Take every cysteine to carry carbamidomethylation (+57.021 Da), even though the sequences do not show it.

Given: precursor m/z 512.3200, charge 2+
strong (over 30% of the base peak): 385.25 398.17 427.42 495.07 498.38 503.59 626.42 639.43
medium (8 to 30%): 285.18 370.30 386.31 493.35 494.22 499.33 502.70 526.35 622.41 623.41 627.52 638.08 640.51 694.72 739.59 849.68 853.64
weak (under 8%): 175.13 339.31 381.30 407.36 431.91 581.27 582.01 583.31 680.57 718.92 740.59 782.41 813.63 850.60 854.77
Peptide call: GLNLQIPLR
How sure: 99%
Competing matches: none close
PTMs: none | Share of listed intensity explained: 78% | Cleavages seen: 6 of 8 | Source protein: Kinase family protein (D5086_0000150900, A0A4U5PZP0) | Location: 125-133 | Peptide ends: one end was not made by the enzyme | Residues the ladder does not order: G1-L2, P7-L8
Fragment assignments:
y1 175.13
b3 285.18
y6 2+ or a4 370.30
b4-NH3 381.30
y3 385.25
y3 isotope 386.31
b4 398.17
y7 2+ 427.42
y4 498.38
y4 isotope 499.33
prec-H2O 2+ 503.59
b5 526.35
b6-NH3 622.41
b6-NH3 isotope 623.41
y5 626.42
y5 isotope 627.52
b6 639.43
b6 isotope 640.51
y6 739.59
y6 isotope 740.59
b8 849.68
b8 isotope 850.60
y7 853.64
y7 isotope 854.77

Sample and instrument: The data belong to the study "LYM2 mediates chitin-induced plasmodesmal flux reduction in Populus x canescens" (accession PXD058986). Organism(s): Populus tremula x Populus alba. Experimental condition: strain: INRA 717-1B4; material: leaf; extract: chitin bead affinity pull-down, SDS-PAGE gel slice in-gel tryptic digest. Proteolytic enzyme: trypsin. These spectra were measured on LTQ Orbitrap Velos. Fragments were measured at unit resolution, so match them within 0.5 m/z.